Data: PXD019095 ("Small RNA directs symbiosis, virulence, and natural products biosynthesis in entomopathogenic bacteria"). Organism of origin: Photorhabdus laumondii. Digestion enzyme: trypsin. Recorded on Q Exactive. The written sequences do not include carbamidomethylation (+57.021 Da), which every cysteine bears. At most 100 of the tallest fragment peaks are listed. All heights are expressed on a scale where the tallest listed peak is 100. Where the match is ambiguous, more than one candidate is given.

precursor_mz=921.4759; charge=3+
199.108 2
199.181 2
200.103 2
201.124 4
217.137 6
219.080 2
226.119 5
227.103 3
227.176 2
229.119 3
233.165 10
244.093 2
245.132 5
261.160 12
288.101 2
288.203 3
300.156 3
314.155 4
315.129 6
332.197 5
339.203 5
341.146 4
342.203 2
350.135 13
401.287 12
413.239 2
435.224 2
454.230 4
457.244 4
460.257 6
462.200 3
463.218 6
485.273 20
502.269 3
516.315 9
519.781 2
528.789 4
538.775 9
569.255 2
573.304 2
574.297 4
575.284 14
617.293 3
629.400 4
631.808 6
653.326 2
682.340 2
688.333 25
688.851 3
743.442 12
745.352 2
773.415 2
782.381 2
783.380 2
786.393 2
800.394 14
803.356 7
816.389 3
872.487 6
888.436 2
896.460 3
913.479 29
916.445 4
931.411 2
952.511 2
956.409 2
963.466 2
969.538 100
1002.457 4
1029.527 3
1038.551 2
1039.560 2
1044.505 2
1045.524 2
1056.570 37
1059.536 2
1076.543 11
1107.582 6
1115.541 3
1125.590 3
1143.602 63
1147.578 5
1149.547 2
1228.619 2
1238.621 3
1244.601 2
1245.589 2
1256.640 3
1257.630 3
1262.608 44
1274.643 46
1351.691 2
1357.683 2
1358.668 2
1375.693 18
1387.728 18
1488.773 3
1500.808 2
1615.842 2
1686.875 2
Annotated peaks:
ion	m/z
y2 +IR	288.203
y3 +L	401.287
y4 +D	516.315
y5 +I	629.400
y6 +N	743.442
y7 +E	872.487
y8 +P	969.538
y8++	485.273
y9 +S	1056.570
y9++	528.789
y10 +S	1143.602
y11 +M	1274.643
y12 +I	1387.728
y13 +I	1500.808
y14 +D	1615.842
y15 +A	1686.875
b2 +LF	261.160
b3 +A	332.197
b4 +Q	460.257
b5 +D	575.284
b7 +PQ	800.394
b8 +L	913.479
b9 +Y	1076.543
b10 +A	1147.578
b11 +D	1262.608
b12 +I	1375.693
b13 +I	1488.773
y8-NH3	952.511
y9-H2O	1038.551
y9-H2O++	519.781
y10-H2O	1125.590
y11-H2O	1256.640
b7-H2O	782.381
b8-NH3	896.460
b11-H2O	1244.601
b11-NH3	1245.589
b12-H2O	1357.683
b12-NH3	1358.668
a2	233.165
PE-CO internal	199.108
II-CO internal	199.181
AQ internal	200.103
DI-CO internal	201.124
IM-CO internal	217.137
MS internal	219.080
PQ internal	226.119
PE internal	227.103
II internal	227.176
DI internal	229.119
QD internal	244.093
IM internal	245.132
ADI internal	300.156
AQD internal	315.129
PQL internal	339.203
QDP internal	341.146
DII internal	342.203
YAD internal	350.135
ADII internal	413.239
DPQL internal	454.230
FAQD internal	462.200
LYAD internal	463.218
PQLY internal	502.269
PENID internal	569.255
PQLYA internal	573.304
PENIDL internal	682.340
PQLYAD internal	688.333
y9-H2O M+1	1039.560
y11-H2O M+1	1257.630
Peptide: LFAQDPQLYADIIMSSPENIDLIR
Match confidence: firm, 99%
Close rivals: n/a
Modifications: none; Theoretical neutral mass: 2761.3997 Da; Mass error: +2.2 ppm; Bond coverage: 20 of 23; Protein match: T-protein (tyrA, A0A6L9JUD2); Measured neutral mass: 2761.406 Da